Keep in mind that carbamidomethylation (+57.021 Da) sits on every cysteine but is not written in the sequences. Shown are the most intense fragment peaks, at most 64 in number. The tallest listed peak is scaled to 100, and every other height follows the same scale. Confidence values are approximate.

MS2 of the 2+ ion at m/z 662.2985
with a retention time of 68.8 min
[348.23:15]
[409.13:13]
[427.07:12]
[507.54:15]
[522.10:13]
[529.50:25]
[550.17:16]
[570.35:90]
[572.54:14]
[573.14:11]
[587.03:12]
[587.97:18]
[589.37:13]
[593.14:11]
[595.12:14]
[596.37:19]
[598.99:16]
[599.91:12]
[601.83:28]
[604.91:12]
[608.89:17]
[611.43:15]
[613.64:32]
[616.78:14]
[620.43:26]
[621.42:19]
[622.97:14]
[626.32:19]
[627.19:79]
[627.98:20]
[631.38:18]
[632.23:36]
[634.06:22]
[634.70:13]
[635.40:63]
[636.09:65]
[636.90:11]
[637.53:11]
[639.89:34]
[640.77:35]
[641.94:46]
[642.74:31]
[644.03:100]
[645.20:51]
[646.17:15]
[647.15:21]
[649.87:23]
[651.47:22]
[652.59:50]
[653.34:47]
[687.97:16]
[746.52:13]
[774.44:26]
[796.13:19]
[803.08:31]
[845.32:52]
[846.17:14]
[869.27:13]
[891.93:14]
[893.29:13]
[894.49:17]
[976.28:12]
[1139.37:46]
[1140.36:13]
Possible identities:
#1 IAYMADSYFDK (confidence 0.99)
PTMs: none
Chemical formula: C61H86N12O19S
Matched intensity: 18%
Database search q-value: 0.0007
Measured neutral mass: 1322.582 Da
Order taken from the database: I1-A2, D6-Y8, F9-K11
Fragment ions:
mz,ion
348.23,b3
409.13,y3
550.17,b5
570.35,y9^2
774.44,y6
845.32,y7
846.17,y7 isotope
976.28,y8
1139.37,y9
1140.36,y9 isotope

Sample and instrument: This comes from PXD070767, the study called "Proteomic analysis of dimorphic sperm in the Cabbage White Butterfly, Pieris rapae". The specimen is from Pieris rapae rapae. Sample details: health: wild-caught adult male. The proteins underwent trypsin digestion. Spectra were recorded on Orbitrap Fusion Lumos using CID fragmentation. Fragment masses are of low resolution, good to about 0.5 m/z.